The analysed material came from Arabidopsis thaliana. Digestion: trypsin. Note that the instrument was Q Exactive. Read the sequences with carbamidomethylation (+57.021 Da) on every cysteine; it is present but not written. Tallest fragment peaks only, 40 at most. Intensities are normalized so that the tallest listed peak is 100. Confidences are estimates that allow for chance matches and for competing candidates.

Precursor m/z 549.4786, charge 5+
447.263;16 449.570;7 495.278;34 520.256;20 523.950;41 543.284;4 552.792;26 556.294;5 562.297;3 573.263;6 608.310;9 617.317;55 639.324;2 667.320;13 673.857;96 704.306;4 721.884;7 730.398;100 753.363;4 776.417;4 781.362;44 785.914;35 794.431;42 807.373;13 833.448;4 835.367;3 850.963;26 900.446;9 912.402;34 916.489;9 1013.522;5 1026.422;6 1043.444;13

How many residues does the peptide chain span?
Peptide length = 24 residues.

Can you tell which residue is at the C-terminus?
Arginine [R].

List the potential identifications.
  AHPDVFNMMLQILEDGRLTDSKGR	99%

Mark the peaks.
y13²⁺ 730.398, y12²⁺ 673.857, y11²⁺ 617.317, b7 781.362, y14²⁺ 794.431, y14-NH3²⁺ 785.914, b8 912.402, y9²⁺ 495.278, y10²⁺ 552.792, y15²⁺ 850.963, b5 520.256, y4 447.263, b9 1043.444, b6 667.320, y16²⁺ 916.489, y11-H2O²⁺ 608.310, y13-NH3²⁺ 721.884, y12³⁺ 449.570, b9-NH3 1026.422, int. PDVFN 573.263, y7 776.417, int. PDVFNM 704.306, y5 562.297, a6 639.324

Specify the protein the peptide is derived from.
Chaperone protein ClpC1, chloroplastic (CLPC1, Q9FI56), residues 722 to 745 (other genes whose proteins hold it: 4).

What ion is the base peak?
Peak at m/z 730.398, assigned y13²⁺: the last 13 residues (ILEDGRLTDSKGR), charge 2+.